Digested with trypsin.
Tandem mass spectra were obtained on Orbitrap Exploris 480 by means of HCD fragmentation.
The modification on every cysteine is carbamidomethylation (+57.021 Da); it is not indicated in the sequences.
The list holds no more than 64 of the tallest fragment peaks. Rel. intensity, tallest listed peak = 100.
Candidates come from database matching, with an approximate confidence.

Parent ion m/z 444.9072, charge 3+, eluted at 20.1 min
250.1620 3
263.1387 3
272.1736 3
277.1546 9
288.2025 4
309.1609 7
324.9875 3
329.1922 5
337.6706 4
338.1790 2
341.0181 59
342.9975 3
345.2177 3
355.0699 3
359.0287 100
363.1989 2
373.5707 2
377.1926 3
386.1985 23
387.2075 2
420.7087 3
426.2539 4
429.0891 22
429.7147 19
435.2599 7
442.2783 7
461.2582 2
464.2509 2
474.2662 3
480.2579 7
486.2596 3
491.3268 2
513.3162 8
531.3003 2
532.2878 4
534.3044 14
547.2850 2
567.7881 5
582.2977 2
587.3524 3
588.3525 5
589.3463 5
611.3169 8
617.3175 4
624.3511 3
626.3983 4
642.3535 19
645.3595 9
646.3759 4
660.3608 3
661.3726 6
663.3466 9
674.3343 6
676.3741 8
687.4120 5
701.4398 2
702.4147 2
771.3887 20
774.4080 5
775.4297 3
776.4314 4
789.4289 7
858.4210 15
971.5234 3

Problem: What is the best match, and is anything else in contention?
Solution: VVYLSPGHGFTR
Confidence: confident, 99%
Other possibilities: none in contention

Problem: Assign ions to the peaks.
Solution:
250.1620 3 ?
263.1387 3 ?
272.1736 3 ?
277.1546 9 ?
288.2025 4 ?
309.1609 7 y5++
324.9875 3 ?
329.1922 5 ?
337.6706 4 y6++
338.1790 2 ?
341.0181 59 ?
342.9975 3 ?
345.2177 3 ?
355.0699 3 ?
359.0287 100 ?
363.1989 2 ?
373.5707 2 ?
377.1926 3 y7-H2O++
386.1985 23 y7++
387.2075 2 ?
420.7087 3 y8-H2O++
426.2539 4 ?
429.0891 22 ?
429.7147 19 y8++
435.2599 7 ?
442.2783 7 ?
461.2582 2 ?
464.2509 2 ?
474.2662 3 ?
480.2579 7 y4
486.2596 3 y9++
491.3268 2 ?
513.3162 8 ?
531.3003 2 ?
532.2878 4 ?
534.3044 14 ?
547.2850 2 ?
567.7881 5 y10++
582.2977 2 ?
587.3524 3 ?
588.3525 5 ?
589.3463 5 ?
611.3169 8 ?
617.3175 4 y5
624.3511 3 ?
626.3983 4 ?
642.3535 19 ?
645.3595 9 ?
646.3759 4 ?
660.3608 3 ?
661.3726 6 ?
663.3466 9 ?
674.3343 6 y6
676.3741 8 ?
687.4120 5 ?
701.4398 2 ?
702.4147 2 ?
771.3887 20 y7
774.4080 5 ?
775.4297 3 ?
776.4314 4 ?
789.4289 7 ?
858.4210 15 y8
971.5234 3 ?

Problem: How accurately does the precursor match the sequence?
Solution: Error in ppm: +0.9 (calculated m/z 444.9068).

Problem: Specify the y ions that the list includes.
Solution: y4, y5, y6, y7, y8, y9 and y10.